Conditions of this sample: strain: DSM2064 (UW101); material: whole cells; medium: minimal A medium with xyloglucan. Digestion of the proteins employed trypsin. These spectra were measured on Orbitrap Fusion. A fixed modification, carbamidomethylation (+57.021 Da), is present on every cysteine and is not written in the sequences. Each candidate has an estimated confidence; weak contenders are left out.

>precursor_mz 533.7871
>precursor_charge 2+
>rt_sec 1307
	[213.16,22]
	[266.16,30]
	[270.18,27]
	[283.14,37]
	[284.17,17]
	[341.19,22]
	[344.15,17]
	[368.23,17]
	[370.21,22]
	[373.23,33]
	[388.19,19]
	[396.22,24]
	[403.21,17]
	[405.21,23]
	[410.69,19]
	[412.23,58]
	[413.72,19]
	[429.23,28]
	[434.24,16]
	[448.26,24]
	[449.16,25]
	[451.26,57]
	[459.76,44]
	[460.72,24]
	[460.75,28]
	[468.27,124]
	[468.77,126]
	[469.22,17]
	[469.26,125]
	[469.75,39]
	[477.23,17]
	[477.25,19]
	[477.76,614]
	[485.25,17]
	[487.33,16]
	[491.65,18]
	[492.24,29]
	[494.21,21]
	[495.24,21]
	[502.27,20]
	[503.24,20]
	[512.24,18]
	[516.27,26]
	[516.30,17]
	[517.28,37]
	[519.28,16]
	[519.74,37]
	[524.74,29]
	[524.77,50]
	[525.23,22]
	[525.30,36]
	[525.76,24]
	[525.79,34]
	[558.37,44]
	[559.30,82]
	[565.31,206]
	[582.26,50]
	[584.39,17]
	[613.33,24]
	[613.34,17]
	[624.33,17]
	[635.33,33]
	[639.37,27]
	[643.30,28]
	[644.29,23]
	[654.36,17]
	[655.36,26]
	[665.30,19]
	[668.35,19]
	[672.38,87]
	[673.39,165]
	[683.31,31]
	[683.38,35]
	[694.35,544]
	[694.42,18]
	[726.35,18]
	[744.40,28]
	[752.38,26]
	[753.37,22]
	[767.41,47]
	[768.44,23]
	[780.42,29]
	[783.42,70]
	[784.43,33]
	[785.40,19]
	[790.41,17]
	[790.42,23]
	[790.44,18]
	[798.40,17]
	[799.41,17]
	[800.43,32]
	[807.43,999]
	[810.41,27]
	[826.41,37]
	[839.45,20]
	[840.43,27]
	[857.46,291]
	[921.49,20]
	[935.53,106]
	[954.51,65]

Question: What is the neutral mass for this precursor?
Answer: It comes to 1065.560 Da, via (m/z − 1.00728) × 2.

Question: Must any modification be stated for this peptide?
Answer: None to report.

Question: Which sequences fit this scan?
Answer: MKIENYIR 99%

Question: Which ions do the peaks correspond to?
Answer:
- y3, 451.26
- y4, 565.31
- y5, 694.35
- y6, 807.43
- y7, 935.53
- y7^2, 468.27
- b4, 502.27
- y3-NH3, 434.24
- y6-NH3, 790.41
- y7-NH3^2, 459.76
- y7^2 13C, 468.77
Probably co-isolated: LPGQLFQHK (2+), giving y2 284.17, b4 396.22, y3 412.23, y4 559.30, y5 672.38, b7 784.43, y6 800.43, y7 857.46, b8 921.49, y8 954.51